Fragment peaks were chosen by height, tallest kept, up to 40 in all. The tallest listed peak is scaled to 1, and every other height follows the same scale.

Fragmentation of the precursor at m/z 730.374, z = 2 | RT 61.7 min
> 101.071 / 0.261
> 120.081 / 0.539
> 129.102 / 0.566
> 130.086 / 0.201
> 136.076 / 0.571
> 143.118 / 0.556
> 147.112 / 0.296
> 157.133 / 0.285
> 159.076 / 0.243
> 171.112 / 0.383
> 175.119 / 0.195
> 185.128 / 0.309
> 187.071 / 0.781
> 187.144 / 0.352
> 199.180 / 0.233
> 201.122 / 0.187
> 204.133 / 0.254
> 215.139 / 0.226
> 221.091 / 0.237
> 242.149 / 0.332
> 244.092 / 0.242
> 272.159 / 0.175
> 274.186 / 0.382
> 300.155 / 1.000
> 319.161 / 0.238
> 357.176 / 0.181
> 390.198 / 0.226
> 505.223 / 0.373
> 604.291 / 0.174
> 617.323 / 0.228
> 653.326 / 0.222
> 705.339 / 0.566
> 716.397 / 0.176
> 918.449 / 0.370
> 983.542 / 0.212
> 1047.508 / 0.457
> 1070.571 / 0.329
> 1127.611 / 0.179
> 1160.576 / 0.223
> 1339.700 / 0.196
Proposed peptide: DALLENVTVDADGK
P(correct): 80%
Competing matches: DALLENVTVADDGK, probability 5%; none of these, probability 15%
The evidence is split between these peptides.
Precursor neutral mass: 1458.733 Da
Identified fragments under the best match: 129.102 -> y1-H2O; 130.086 -> y1-NH3; 147.112 -> y1; 157.133 -> internal AL-CO; 159.076 -> a2; 185.128 -> internal AL; 187.071 -> b2; 201.122 -> internal VT; 204.133 -> y2; 244.092 -> internal EN; 272.159 -> a3; 300.155 -> b3; 319.161 -> y3; 357.176 -> internal LEN; 390.198 -> y4; 505.223 -> y5; 604.291 -> y6; 705.339 -> y7; 918.449 -> y9; 1160.576 -> y11

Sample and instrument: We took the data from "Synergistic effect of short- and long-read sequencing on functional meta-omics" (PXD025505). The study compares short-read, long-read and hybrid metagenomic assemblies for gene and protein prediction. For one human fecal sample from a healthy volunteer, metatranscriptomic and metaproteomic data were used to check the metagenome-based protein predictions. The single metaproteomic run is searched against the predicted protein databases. The sample: organism: human gut metagenome; material: feces; clinical group: healthy; extract: protein fraction from sequential DNA/RNA/protein extraction, in-gel tryptic digest. Digestion was done with trypsin. Source instrument: Q Exactive HF.